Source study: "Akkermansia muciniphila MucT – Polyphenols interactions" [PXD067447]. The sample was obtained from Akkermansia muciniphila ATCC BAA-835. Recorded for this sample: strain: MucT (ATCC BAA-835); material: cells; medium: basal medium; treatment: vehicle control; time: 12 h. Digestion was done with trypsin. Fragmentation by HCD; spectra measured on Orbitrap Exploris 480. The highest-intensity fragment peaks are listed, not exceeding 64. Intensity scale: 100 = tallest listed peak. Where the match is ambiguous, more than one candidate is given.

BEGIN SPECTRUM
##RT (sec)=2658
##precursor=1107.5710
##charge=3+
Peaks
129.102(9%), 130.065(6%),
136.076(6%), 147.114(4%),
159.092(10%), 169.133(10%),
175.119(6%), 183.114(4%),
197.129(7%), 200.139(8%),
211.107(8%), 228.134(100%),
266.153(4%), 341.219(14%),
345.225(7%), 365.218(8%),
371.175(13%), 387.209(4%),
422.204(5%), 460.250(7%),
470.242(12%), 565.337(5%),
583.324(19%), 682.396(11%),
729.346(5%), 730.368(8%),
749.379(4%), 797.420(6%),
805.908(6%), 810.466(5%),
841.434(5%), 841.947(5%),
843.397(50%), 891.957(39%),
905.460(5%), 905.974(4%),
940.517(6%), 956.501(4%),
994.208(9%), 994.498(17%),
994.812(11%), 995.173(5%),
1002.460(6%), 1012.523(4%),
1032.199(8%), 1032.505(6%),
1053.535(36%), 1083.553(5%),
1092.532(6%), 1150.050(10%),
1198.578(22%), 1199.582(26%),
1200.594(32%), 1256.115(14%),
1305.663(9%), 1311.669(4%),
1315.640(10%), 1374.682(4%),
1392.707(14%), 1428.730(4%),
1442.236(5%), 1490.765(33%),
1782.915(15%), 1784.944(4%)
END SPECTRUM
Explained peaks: y1 = 175.119; y3 = 345.225; y4 = 460.250; y8 = 843.397; y8(2+) = 422.204; y10 = 1053.535; y11 = 1200.594; y12 = 1315.640; y13 = 1428.730; y16 = 1782.915; y16(2+) = 891.957; y20(2+) = 1092.532; y21(2+) = 1150.050; y22(2+) = 1199.582; y23(2+) = 1256.115; y24(2+) = 1305.663; y25(2+) = 1392.707; y26(2+) = 1442.236; y27(2+) = 1490.765; b2 = 228.134; b3 = 341.219; b7 = 810.466; b2-17 = 211.107; a2 = 200.139; internal-PV-28 = 169.133; internal-PV = 197.129; internal-PIPG = 365.218; internal-PVC(pam) = 371.175; internal-C(pam)VL = 387.209; internal-PVC(pam)V = 470.242; internal-PVC(pam)VLV = 682.396
Sequences that fit:
#1 LNIPVC(pam)VLVDTNADPKEIDFPIPGNDDAVR (prob. 85%)
#2 none of these (prob. 15%)
Modified residues: propionamide on C6; Elemental formula: C146H234N38O48S; Theoretical neutral mass: 3319.6758 Da; Mass error: +4.6 ppm; Bond coverage: 18 of 29; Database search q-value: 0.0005; Organism: Akkermansia muciniphila